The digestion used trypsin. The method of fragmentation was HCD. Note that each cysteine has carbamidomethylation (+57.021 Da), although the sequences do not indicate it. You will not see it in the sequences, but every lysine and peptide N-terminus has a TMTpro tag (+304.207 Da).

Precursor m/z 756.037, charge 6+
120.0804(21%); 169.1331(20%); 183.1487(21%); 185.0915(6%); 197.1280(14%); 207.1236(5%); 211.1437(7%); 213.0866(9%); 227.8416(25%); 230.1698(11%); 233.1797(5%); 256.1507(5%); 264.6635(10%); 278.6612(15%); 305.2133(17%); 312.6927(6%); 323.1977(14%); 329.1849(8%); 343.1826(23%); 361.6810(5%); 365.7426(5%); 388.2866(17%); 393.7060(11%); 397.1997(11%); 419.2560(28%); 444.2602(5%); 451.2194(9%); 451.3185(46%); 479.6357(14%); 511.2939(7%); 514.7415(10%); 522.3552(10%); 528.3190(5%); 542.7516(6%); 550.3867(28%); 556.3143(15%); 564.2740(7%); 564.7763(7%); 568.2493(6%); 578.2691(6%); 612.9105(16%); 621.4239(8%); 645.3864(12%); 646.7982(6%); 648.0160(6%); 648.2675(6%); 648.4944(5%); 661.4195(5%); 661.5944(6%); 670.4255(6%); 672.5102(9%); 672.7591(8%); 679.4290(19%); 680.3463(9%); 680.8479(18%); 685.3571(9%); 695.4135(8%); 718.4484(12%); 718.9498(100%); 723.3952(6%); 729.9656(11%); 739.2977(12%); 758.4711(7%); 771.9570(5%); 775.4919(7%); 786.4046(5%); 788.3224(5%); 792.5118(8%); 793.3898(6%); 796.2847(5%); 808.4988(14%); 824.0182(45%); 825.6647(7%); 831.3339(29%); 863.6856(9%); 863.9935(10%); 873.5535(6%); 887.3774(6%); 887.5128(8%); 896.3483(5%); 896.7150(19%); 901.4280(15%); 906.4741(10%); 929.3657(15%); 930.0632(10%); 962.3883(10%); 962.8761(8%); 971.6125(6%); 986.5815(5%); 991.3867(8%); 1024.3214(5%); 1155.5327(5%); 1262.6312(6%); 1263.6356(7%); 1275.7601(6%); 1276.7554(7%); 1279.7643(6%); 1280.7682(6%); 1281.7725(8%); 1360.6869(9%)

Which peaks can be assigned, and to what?
718.95  y7++
451.32  y1
824.02  y9++
419.26  b1
550.39  y2
343.18  b3++
120.08  imm. F
183.15  PL-CO internal
169.13  PV-CO internal
679.43  y3
305.21  cleaved tag
612.91  y5++
556.31  b2
901.43  b5
929.37  b23+++
278.66  b2++
197.13  PV internal
479.64  y7+++
645.39  PDK internal
393.71  b4++
863.99  b21+++
962.39  b24+++
213.09  PD internal
685.36  b3
451.22  b5++
792.51  y4
887.51  PDKIE internal
962.88  b16-H3PO4++
991.39  b17-H3PO4++
211.14  PL internal
758.47  LPDK internal
775.49  y8++
578.27  b9-H3PO4++
971.61  y12++
185.09  PD-CO internal
542.75  b8-H3PO4++
873.55  y10++
670.43  y6++
646.80  b10-H3PO4++
1155.53  b9-H3PO4
986.58  PDKIEV internal
896.35  b22+++
528.32  a2
786.40  b4
661.42  y3-H2O
771.96  b19+++

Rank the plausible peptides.
NHETDGGS[Phospho]AHGDDDDDGPHFEPVVPLPDKIEVK [near certain, 99%]

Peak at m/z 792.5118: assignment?
At m/z 792.5118: y4, corresponding to the last 4 residues (IEVK), charge 1+.